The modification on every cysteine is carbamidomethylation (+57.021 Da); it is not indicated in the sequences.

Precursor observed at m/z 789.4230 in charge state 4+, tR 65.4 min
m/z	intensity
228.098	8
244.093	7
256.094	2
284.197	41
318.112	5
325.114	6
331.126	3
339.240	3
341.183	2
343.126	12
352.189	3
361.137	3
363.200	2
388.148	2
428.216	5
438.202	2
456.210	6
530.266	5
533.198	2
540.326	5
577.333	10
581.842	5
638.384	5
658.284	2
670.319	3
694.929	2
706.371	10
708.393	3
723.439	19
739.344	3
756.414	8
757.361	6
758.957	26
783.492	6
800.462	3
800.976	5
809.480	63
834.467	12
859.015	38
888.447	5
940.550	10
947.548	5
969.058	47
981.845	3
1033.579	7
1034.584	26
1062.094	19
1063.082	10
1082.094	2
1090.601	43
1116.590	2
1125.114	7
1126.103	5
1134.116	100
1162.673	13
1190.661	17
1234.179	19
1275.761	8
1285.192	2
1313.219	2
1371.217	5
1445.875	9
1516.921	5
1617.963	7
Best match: VLAMDGTSISGGEGYVTAGLLKSLKETLTSR
Posterior probability: 0.99
Modified residues: none
Molecular formula: C136H232N36O47S
Precursor error: +1.2 ppm
Share of listed intensity explained: 86%
Cleavages seen: 23 of 30
Protein match: Patatin-like phospholipase family protein (MXAN_4295, Q1D4F3)
Location: 5-35
Precursor neutral mass: 3153.663 Da
Order not shown by the fragments: V1-A3, M4-D5, G6-T7, T27-L28, T29-R31
Explained peaks:
228.098	8	n/a
244.093	7	int. GGE
256.094	2	n/a
284.197	41	b3
318.112	5	int. AMD
325.114	6	n/a
331.126	3	int. SGGE
339.240	3	n/a
341.183	2	n/a
343.126	12	n/a
352.189	3	n/a
361.137	3	int. DGTS
363.200	2	y3
388.148	2	n/a
428.216	5	n/a
438.202	2	n/a
456.210	6	n/a
530.266	5	b5
533.198	2	n/a
540.326	5	n/a
577.333	10	y5
581.842	5	y10 2+
638.384	5	y11 2+
658.284	2	n/a
670.319	3	b7-H2O
694.929	2	y12 2+
706.371	10	y6
708.393	3	y20 3+
723.439	19	y13 2+
739.344	3	n/a
756.414	8	y22 3+
757.361	6	b8-H2O
758.957	26	y14 2+
783.492	6	n/a
800.462	3	n/a
800.976	5	y15-NH3 2+
809.480	63	y15 2+
834.467	12	y7
859.015	38	y16 2+
888.447	5	b9
940.550	10	y17 2+
947.548	5	y8
969.058	47	y18 2+
981.845	3	n/a
1033.579	7	y19 2+
1034.584	26	y9
1062.094	19	y20 2+
1063.082	10	n/a
1082.094	2	y21-NH3 2+
1090.601	43	y21 2+
1116.590	2	n/a
1125.114	7	y22-H2O 2+
1126.103	5	n/a
1134.116	100	y22 2+
1162.673	13	y10
1190.661	17	y23 2+
1234.179	19	y24 2+
1275.761	8	y11
1285.192	2	n/a
1313.219	2	y26 2+
1371.217	5	n/a
1445.875	9	y13
1516.921	5	y14
1617.963	7	y15

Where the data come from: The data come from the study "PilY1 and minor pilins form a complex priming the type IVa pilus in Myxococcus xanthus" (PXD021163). Species: Myxococcus xanthus DK 1622. Recorded for this sample: strain: DK1622 derivative. Digestion of the proteins employed trypsin. Instrument = Q Exactive.